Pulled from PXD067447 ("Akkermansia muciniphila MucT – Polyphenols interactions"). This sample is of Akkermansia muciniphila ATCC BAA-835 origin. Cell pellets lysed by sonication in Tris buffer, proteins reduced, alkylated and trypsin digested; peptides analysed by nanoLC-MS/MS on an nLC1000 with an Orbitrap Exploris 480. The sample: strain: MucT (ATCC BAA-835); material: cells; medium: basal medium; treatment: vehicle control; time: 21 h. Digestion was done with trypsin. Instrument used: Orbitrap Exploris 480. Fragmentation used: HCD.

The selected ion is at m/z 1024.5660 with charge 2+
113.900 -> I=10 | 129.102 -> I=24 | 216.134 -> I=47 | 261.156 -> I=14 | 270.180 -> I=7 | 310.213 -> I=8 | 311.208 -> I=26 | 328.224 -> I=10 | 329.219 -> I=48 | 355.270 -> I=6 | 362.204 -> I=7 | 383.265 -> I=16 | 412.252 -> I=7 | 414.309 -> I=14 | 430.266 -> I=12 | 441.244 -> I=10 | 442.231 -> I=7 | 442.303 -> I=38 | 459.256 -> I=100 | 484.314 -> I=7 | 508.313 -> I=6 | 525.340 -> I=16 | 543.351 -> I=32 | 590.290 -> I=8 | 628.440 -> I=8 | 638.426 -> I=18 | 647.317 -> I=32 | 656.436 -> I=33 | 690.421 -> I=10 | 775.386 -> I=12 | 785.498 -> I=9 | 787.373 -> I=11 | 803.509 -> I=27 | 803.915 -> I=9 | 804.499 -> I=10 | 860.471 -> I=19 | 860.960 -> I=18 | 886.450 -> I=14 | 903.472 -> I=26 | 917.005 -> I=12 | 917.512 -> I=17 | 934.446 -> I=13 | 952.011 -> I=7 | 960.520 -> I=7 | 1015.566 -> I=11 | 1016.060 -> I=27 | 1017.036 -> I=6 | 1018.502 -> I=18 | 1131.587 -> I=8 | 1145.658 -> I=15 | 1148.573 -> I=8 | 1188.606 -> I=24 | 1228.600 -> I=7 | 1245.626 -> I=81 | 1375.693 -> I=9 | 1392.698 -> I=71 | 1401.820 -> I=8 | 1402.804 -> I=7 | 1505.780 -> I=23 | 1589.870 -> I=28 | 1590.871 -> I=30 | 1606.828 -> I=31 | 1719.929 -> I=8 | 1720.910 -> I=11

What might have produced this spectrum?
#1 SKIITLFGGLDQKGMPTNK	almost certain, 99%

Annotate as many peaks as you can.
- y1-H2O, 129.102
- b2, 216.134
- y2, 261.156
- int(IIT-H2O), 310.213
- b3-H2O, 311.208
- int(IIT), 328.224
- b3, 329.219
- int(KII), 355.270
- y3, 362.204
- a4, 414.309
- y4-H2O, 441.244
- y4-NH3, 442.231
- b4, 442.303
- y4, 459.256
- b5-H2O, 525.340
- b5, 543.351
- a6, 628.440
- b6-H2O, 638.426
- y6, 647.317
- b6, 656.436
- b7-H2O, 785.498
- b7, 803.509
- y15²⁺, 803.915
- y8-NH3, 886.450
- y8, 903.472
- y17²⁺, 917.005
- y17²⁺ iso1, 917.512
- parent-H2O²⁺, 1015.566
- parent-NH3²⁺, 1016.060
- y9, 1018.502
- y10, 1131.587
- b11, 1145.658
- y11, 1188.606
- y12-NH3, 1228.600
- y12, 1245.626
- y13, 1392.698
- b13, 1401.820
- y14, 1505.780
- b15, 1589.870
- b15 iso1, 1590.871
- y15, 1606.828